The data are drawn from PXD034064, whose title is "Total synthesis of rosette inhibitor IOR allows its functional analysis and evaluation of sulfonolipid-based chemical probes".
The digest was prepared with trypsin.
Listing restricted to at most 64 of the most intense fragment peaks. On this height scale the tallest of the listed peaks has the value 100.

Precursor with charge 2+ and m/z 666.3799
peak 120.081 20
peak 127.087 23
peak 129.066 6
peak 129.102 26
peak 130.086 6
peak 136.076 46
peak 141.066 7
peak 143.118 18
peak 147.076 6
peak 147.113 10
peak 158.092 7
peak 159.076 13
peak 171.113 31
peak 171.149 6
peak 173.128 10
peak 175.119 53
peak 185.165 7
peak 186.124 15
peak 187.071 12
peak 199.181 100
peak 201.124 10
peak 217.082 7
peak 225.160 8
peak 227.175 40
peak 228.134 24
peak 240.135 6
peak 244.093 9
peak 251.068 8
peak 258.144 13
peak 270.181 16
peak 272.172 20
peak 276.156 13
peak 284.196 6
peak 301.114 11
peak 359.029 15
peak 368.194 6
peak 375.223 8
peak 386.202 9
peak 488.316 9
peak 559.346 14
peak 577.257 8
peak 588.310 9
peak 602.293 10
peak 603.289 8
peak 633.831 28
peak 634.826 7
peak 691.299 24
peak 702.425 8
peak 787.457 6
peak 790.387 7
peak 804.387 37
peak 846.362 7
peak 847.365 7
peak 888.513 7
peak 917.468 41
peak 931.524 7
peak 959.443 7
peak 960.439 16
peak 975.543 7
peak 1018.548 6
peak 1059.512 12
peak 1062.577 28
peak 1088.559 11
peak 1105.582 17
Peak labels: y1-H2O = 129.102; y1-NH3 = 130.086; y1 = 147.113; a2 = 199.181; b2 = 227.175; y2-H2O = 258.144; y2 = 276.156; internal-ALV = 284.196; y3 = 375.223; y4 = 488.316; y5 = 559.346; y7 = 787.457; y9 = 931.524; y10 = 1018.548; y11-NH3 = 1088.559; y11 = 1105.582
Call: LLSSGSGK[Carbamyl]ALVEK [fairly high, 90%]
Molecular formula: C57H102N16O20; Calculated monoisotopic mass: 1330.7456 Da; From protein: TOG domain-containing protein (PTSG_07596, F2UH81); Species: Salpingoeca rosetta; Order not fixed by the main ion series: G5-S6, G7-K8